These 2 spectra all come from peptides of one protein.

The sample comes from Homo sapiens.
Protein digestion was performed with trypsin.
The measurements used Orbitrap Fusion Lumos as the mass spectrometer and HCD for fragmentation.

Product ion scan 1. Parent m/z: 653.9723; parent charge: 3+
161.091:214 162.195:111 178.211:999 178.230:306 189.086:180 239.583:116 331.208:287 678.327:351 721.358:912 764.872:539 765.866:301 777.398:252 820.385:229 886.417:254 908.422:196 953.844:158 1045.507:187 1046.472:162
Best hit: TSDQSPGK[+114.0429]HMVTMDGVR 99%
Peak assignments: 161.091 (a2); 189.086 (b2); 331.208 (y3); 678.327 (y6); 721.358 (y12++); 764.872 (y13++); 777.398 (y7); 820.385 (y14-NH3++); 886.417 (y15++); 908.422 (y8); 1045.507 (y9)

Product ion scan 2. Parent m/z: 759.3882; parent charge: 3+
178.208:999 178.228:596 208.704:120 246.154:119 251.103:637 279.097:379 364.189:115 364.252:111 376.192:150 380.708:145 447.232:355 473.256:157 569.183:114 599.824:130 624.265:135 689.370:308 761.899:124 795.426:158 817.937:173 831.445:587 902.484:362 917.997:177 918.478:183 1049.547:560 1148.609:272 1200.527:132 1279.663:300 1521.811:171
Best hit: DYYSLIK[+114.0429]MVFAAAK[+114.0429]ASNR 85%
Peak assignments: 251.103 (a2); 279.097 (b2); 364.189 (internal YSL); 376.192 (y3); 380.708 (y6++); 447.232 (y4); 473.256 (internal K[+114.0429]MV); 624.265 (b5-H2O); 689.370 (y5); 817.937 (y13++); 831.445 (y7); 902.484 (y8); 917.997 (y15++); 1049.547 (y9); 1148.609 (y10); 1279.663 (y11); 1521.811 (y12)

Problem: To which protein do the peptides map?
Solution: E3 ubiquitin-protein ligase RNF213 (RNF213, Q63HN8).